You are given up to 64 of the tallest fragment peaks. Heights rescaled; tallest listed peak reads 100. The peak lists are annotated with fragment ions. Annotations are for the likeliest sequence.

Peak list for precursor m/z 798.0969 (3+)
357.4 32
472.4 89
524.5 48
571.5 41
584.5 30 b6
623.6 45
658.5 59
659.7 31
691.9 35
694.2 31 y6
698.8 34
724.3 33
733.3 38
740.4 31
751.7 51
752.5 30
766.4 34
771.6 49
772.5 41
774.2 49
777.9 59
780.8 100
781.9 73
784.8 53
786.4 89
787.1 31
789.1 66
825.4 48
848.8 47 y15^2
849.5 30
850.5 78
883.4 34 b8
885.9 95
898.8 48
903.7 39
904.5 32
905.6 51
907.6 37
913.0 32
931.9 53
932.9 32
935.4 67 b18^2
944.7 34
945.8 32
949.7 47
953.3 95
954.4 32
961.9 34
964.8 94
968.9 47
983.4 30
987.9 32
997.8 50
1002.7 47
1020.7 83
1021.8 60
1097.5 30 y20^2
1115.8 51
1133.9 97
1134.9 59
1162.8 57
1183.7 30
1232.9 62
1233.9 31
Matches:
* AQSILAIWASQVILM[Oxidation]GAVEGYR (confidence 80%)
* other (confidence 20%)

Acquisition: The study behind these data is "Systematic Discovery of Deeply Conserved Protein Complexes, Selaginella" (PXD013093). organism=Selaginella moellendorffii. Digestion: trypsin. Measured on Orbitrap Fusion Lumos. Fragment tolerance: 0.5 m/z.